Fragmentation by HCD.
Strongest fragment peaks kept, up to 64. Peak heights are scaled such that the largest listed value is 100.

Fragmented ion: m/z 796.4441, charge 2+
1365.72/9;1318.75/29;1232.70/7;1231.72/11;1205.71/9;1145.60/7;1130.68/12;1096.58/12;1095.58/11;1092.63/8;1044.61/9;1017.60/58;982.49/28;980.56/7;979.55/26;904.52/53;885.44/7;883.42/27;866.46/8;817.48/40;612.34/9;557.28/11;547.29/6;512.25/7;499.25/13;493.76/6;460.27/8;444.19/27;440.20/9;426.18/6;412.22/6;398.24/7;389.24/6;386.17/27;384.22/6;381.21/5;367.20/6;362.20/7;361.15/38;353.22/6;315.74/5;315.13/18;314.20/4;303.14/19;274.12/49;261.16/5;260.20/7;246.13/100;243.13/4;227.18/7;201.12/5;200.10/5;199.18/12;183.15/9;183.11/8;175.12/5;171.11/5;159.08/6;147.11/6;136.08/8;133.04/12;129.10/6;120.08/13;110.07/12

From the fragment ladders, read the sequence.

Precursor record: m/z 796.4441 | charge 2+ | neutral mass 1590.874 Da.

y ions read from the C-terminal end; the starting point is water plus a proton (19.018):
y1 147.11: +128.09 = K
y2 260.20: +113.09 = L/I
y3 389.24: +129.04 = E
y4 460.27: +71.03 = A
y? 817.48: +357.21 = an open gap
y? 904.52: +87.04 = S
y? 1017.60: +113.08 = L/I
y? 1130.68: +113.08 = L/I
y? 1231.72: +101.04 = T
y? 1318.75: +87.03 = S
Last y ion to whole peptide (MH+): 273.13 = perhaps C(+57.02) + L/I, or S + W (order unknown)

b series | from N-terminus | start H+ (1.007):
b2 274.12: +273.11 = perhaps C(+57.02) + L/I, or S + W (order unknown)
b3 361.15: +87.03 = S

The steps fix <273.11>STLLS<357.21>AELK, where a mass stands for residues that they leave open. Read L as L or I.

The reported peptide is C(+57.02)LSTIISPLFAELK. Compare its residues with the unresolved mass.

C(+57.02)L accounts for the 273.11 gap (calc. 273.115).
PLF accounts for the 357.21 gap (calc. 357.205).
Total: 1590.869 Da calculated, 1590.874 Da from the precursor.

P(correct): 0.99
Fragment assignments: 246.13 a2; 1017.60 y9; 904.52 y8; 274.12 b2; 817.48 y7; 361.15 b3; 1318.75 y12; 444.19 b4-H2O; 120.08 imm. F; 199.18 internal II-CO; 1130.68 y10; 133.04 a1; 557.28 b5-H2O; 1231.72 y11; 460.27 y4; 183.11 internal LS-H2O; 227.18 internal II; 260.20 y2; 129.10 y1-H2O; 389.24 y3; 147.11 y1; 261.16 internal LF; 201.12 internal LS